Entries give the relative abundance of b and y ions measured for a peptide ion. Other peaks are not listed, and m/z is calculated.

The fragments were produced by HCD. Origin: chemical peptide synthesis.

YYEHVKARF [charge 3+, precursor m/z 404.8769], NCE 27
166.09 113 = y1 | 310.70 119 = y5^2
322.19 114 = y2 | 327.13 142 = b2
379.23 3193 = y6^2 | 393.22 798 = y3
443.75 2605 = y7^2 | 521.32 1907 = y4
525.28 10000 = y8^2 | 593.24 120 = b4
620.39 1703 = y5 | 757.45 633 = y6
886.49 68 = y7

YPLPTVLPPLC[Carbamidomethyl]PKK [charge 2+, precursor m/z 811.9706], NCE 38
147.11 343 = y1 | 261.12 4856 = b2
275.21 404 = y2 | 372.26 1562 = y3
374.21 796 = b3 | 420.24 299 = y7^2
471.26 156 = b4 | 532.29 1093 = y4
572.31 167 = b5 | 625.37 165 = y11^2
645.38 268 = y5 | 671.38 180 = b6
742.43 1338 = y6 | 784.46 232 = b7
839.48 10000 = y7 | 952.56 1107 = y8
1051.63 454 = y9 | 1152.68 432 = y10
1249.73 1807 = y11 | 1362.82 267 = y12

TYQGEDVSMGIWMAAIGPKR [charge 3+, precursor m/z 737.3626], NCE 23
175.12 265 = y1 | 265.12 2524 = b2
393.18 1416 = b3 | 400.27 179 = y3
450.20 242 = b4 | 457.29 545 = y4
515.29 179 = y9^2 | 579.24 179 = b5
600.34 297 = y11^2 | 665.86 956 = y12^2
709.38 3965 = y13^2 | 712.45 199 = y7
758.91 1122 = y14^2 | 816.42 1978 = y15^2
880.94 1344 = y16^2 | 909.46 10000 = y17^2
973.48 7510 = y18^2